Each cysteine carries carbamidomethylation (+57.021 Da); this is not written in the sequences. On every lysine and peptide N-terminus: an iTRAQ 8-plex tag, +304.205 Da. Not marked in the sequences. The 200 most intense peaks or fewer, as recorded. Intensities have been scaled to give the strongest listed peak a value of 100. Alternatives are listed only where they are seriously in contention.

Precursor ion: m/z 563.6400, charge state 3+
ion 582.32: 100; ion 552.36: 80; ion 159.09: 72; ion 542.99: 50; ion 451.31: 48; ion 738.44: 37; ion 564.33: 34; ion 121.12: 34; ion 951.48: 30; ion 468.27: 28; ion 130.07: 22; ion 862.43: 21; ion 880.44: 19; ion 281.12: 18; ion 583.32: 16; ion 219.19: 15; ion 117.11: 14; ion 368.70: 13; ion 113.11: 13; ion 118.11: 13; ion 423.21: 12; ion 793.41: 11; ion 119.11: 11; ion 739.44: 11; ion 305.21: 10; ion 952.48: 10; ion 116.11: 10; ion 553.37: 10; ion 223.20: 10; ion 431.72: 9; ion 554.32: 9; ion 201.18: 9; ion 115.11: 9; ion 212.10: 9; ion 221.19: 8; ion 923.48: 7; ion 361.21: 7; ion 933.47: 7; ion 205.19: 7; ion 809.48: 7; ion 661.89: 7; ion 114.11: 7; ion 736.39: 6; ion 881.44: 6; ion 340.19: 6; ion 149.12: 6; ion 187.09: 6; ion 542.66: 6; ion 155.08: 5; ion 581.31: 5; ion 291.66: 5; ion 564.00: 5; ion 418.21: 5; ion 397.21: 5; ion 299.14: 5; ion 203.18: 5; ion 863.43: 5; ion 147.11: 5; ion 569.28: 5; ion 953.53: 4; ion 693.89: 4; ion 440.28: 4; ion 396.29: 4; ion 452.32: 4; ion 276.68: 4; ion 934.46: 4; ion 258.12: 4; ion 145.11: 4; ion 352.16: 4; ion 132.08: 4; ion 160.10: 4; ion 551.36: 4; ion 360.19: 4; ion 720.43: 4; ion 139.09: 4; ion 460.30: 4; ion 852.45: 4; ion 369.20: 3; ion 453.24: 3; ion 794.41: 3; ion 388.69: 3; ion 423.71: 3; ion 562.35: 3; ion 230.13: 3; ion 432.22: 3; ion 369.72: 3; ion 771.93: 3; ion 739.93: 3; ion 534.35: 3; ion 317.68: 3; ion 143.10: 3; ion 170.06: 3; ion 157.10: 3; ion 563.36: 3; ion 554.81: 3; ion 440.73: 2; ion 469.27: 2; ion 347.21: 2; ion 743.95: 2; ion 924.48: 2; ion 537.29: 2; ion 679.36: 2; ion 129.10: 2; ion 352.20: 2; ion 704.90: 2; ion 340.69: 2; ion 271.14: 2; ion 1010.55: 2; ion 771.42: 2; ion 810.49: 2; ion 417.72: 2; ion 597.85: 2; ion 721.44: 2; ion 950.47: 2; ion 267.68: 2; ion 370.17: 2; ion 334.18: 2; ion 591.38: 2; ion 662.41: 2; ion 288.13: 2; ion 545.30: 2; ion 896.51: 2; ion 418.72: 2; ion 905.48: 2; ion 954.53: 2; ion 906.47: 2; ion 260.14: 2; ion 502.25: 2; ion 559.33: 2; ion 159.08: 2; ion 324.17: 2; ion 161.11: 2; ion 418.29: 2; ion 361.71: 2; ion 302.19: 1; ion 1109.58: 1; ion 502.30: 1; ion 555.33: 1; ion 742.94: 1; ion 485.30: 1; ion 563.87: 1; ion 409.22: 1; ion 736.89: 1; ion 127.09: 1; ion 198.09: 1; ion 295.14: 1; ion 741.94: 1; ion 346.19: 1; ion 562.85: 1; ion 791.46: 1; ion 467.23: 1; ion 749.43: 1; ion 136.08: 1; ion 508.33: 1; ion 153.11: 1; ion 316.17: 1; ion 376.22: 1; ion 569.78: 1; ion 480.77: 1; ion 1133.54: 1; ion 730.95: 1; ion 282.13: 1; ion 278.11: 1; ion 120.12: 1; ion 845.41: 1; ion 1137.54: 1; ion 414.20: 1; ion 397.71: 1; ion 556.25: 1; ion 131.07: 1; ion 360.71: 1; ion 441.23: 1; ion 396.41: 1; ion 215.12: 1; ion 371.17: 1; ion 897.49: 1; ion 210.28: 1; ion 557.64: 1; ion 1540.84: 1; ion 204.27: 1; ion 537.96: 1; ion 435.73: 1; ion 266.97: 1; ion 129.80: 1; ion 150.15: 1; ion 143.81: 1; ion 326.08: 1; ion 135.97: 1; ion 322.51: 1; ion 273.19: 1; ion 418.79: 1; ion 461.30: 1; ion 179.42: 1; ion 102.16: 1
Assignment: YNPGGSAWTK
Conf.: 90%
Theoretical neutral mass: 1687.9143 Da | Explained intensity: 62% | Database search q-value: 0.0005 | From protein: Plant heme peroxidase family profile domain-containing protein (PHATRDRAFT_47395, B7G386) | Residues: 249-258 | Measured neutral mass: 1687.898 Da
Annotation: 451.31 -> y1, 552.36 -> y2, 276.68 -> y2 2+, 738.44 -> y3, 369.72 -> y3 2+, 809.48 -> y4, 896.51 -> y5, 953.53 -> y6, 1010.55 -> y7, 468.27 -> b1, 582.32 -> b2, 679.36 -> b3, 736.39 -> b4, 793.41 -> b5, 880.44 -> b6, 951.48 -> b7, 1137.54 -> b8, 534.35 -> y2-H2O, 267.68 -> y2-H2O 2+, 720.43 -> y3-H2O, 360.71 -> y3-H2O 2+, 361.21 -> y3-NH3 2+, 791.46 -> y4-H2O, 545.30 -> y8-H2O 2+, 862.43 -> b6-H2O, 933.47 -> b7-H2O, 934.46 -> b7-NH3, 440.28 -> a1, 852.45 -> a6, 923.48 -> a7, 557.64 -> p-H2O 3+, 127.09 -> PG-CO internal, 155.08 -> PG internal, 159.08 -> SA internal, 212.10 -> NP internal, 260.14 -> WT-CO internal, 288.13 -> WT internal, 299.14 -> PGGS internal, 370.17 -> PGGSA internal, 556.25 -> PGGSAW internal, 136.08 -> imm(Y), 159.09 -> imm(W), 305.21 -> tag ion, 113.11 -> reporter ion, 114.11 -> reporter ion, 115.11 -> reporter ion, 116.11 -> reporter ion, 117.11 -> reporter ion, 118.11 -> reporter ion, 119.11 -> reporter ion, 120.12 -> reporter ion, 121.12 -> reporter ion, 160.10 -> imm(W) iso1, 361.71 -> y3-NH3 2+ iso1, 371.17 -> PGGSA internal iso1, 452.32 -> y1 iso1, 469.27 -> b1 iso1, 553.37 -> y2 iso1, 583.32 -> b2 iso1, 721.44 -> y3-H2O iso1, 739.44 -> y3 iso1, 794.41 -> b5 iso1, 810.49 -> y4 iso1, 863.43 -> b6-H2O iso1, 881.44 -> b6 iso1, 924.48 -> a7 iso1, 952.48 -> b7 iso1, 954.53 -> y6 iso1

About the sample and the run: Species of origin: Phaeodactylum tricornutum. Experimental condition: material: cells. Enzyme: trypsin. Run on LTQ Orbitrap Velos.